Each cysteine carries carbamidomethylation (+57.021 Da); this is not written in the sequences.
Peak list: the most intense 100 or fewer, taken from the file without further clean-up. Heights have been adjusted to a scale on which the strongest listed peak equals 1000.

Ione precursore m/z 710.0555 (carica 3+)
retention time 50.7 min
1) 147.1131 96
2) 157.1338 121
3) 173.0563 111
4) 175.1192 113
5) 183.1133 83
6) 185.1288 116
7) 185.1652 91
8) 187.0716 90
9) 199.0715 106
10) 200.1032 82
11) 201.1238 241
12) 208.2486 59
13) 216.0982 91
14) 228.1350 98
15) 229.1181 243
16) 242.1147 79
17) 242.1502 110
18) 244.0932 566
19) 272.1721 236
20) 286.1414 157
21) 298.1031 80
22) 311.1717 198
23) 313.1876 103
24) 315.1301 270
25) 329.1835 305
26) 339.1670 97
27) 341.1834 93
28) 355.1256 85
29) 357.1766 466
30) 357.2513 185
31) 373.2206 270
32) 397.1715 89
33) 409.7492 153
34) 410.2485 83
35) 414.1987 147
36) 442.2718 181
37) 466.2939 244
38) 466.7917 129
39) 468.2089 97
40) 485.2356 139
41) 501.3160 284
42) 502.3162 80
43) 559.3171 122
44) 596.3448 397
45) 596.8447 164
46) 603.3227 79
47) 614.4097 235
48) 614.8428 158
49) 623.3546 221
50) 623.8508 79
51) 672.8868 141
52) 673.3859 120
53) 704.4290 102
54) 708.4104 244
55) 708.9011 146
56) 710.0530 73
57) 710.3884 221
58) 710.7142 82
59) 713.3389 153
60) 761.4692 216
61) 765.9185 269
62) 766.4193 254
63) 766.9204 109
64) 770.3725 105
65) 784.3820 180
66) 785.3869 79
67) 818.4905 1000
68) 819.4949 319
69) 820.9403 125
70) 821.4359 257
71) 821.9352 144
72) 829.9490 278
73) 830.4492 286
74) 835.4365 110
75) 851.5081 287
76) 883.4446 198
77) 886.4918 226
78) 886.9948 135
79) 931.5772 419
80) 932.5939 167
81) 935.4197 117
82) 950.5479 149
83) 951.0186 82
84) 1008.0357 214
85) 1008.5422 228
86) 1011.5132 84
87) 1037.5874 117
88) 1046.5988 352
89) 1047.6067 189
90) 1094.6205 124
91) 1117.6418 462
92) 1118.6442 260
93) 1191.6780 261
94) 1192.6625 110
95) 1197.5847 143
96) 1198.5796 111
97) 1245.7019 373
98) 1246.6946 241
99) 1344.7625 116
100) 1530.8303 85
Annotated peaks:
175.1192  y_1 +R
272.1721  y_2 +P
373.2206  y_3 +T
501.3160  y_4 +K
761.4692  y_6 +FL
818.4905  y_7 +G
409.7492  y_7^2
931.5772  y_8 +I
466.2939  y_8^2
1046.5988  y_9 +D
1117.6418  y_10 +A
559.3171  y_10^2
1245.7019  y_11 +Q
623.3546  y_11^2
1344.7625  y_12 +V
672.8868  y_12^2
708.4104  y_13^2 +A
1530.8303  y_14 +D
765.9185  y_14^2
829.9490  y_15^2 +Q
886.4918  y_16^2 +L
1008.0357  y_19^2 +DGA
229.1181  b_2 +LD
286.1414  b_3 +G
357.1766  b_4 +A
784.3820  b_8
883.4446  b_9 +V
1011.5132  b_10 +Q
1197.5847  b_12 +AD
614.8428  y_11-NH3^2
820.9403  y_15-H2O^2
821.4359  y_15-NH3^2
339.1670  b_4-H2O
201.1238  a_2
329.1835  a_4
710.0530  p^3
157.1338  internal-AL-CO
173.0563  internal-DG
185.1288  internal-AL
187.0716  internal-DA
200.1032  internal-QA
216.0982  internal-QD-CO
228.1350  internal-VQ
242.1502  internal-LQ
244.0932  internal-QD
313.1876  internal-ALQ
315.1301  internal-QDA
414.1987  internal-QDAV
410.2485  y_7^2 13C
466.7917  y_8^2 13C
502.3162  y_4 13C
623.8508  y_11^2 13C
673.3859  y_12^2 13C
766.4193  y_14^2 13C
766.9204  y_14^2 13C2
785.3869  b_8 13C
819.4949  y_7 13C
821.9352  y_15-NH3^2 13C
830.4492  y_15^2 13C
886.9948  y_16^2 13C
1008.5422  y_19^2 13C
1047.6067  y_9 13C
1118.6442  y_10 13C
1198.5796  b_12 13C
1246.6946  y_11 13C
Best match: LDGALQDAVQADIGFLKTPR (confidence 0.99)
Monoisotopic mass: 2127.1324 Da | Observed mass: 2127.145 Da

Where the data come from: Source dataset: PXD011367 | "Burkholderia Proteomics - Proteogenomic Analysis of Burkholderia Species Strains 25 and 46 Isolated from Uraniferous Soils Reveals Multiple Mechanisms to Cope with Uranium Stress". The sample comes from Burkholderia sp. H5.7(2011). Experimental condition: strain: SRS-46; genome: SAMN08567954; material: cells; treatment: uranyl nitrate; dose: 1000 µM uranium; time: 1 day; medium: 4 M medium with 0.04% yeast extract. Protein digestion was performed with trypsin. Instrument used: Q Exactive.